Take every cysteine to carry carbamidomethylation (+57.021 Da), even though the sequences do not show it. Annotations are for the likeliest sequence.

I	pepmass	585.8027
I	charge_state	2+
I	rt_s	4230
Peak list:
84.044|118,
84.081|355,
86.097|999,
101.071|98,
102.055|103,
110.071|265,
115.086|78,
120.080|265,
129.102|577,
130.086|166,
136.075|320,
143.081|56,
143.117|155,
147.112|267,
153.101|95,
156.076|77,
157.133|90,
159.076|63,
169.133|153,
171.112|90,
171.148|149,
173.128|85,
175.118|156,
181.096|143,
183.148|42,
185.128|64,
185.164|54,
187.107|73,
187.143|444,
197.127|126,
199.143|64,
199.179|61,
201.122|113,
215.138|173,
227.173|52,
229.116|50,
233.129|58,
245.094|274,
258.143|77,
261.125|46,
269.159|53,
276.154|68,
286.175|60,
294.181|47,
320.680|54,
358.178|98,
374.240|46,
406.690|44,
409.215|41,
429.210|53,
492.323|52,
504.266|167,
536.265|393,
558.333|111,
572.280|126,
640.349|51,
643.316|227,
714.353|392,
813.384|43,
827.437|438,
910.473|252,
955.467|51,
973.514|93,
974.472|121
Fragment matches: {"175.118": "y1+ +R", "409.215": "y3+ +AY", "572.280": "y4+ +Y", "643.316": "y5+ +A", "714.353": "y6+ +A", "827.437": "y7+ +L", "974.472": "y8+ +M(+15.99)", "536.265": "y9++ +P", "197.127": "b2+ +VP", "910.473": "y8-CH4SO+", "504.266": "y9-CH4SO++", "169.133": "a2+", "358.178": "internal PM(+15.99)L", "86.097": "imm L/I", "136.075": "imm Y"}
First choice: VPM(+15.99)LAAYAYR 99%
Mods: oxidation on M3
Chemical formula: C54H83N13O14S
Calculated monoisotopic mass: 1169.5903 Da
Precursor mass error: +0.5 ppm
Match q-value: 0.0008
Neutral mass: 1169.591 Da
Residues whose order the peaks leave open: A8-Y9

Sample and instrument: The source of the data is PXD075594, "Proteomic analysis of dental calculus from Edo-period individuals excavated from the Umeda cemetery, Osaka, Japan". Calculus (<10 mg) decalcified with EDTA (Tryps-IN protocol); EDTA supernatant and washed pellet fractions digested with trypsin and Lys-C, C18 StageTip cleanup; LC-MS/MS on Orbitrap Q Exactive Plus. Digestion enzyme: trypsin. Mass spectrometer Q Exactive Plus, fragmentation HCD.